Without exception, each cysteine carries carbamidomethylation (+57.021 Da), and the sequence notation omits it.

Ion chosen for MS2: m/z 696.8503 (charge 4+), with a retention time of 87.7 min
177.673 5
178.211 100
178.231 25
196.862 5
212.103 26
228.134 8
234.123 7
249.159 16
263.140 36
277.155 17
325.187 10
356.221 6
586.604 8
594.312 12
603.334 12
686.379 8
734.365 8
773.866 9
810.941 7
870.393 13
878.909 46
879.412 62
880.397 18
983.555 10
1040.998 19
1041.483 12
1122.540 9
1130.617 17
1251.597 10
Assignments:
a2+	249.159
b2+	277.155
int PNL	325.187
y4+	594.312
b6-H2O+	686.379
y13-NH3++	870.393
y13++	878.909
y13++ isotope	879.412
y7+	880.397
y16++	1040.998
y8+	1122.540
y9+	1251.597
Top candidate: YILNVTPNLPNFFEK[GG]NGDFHYK (confidence 90%)
Modifications: a diglycine remnant of ubiquitin on K15; From protein: Dual specificity protein phosphatase 9 (DUSP9, Q99956); Organism: Homo sapiens

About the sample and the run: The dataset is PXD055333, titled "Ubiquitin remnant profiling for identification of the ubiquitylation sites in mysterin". Sample source (organism): Homo sapiens. Conditions of this sample: strain: HEK293T; material: cells; genotype: mysterin wild type overexpression; extract: K-ε-GG ubiquitin remnant peptide enrichment. Protease used: trypsin. Fragment spectra were generated by HCD and measured on Orbitrap Fusion Lumos.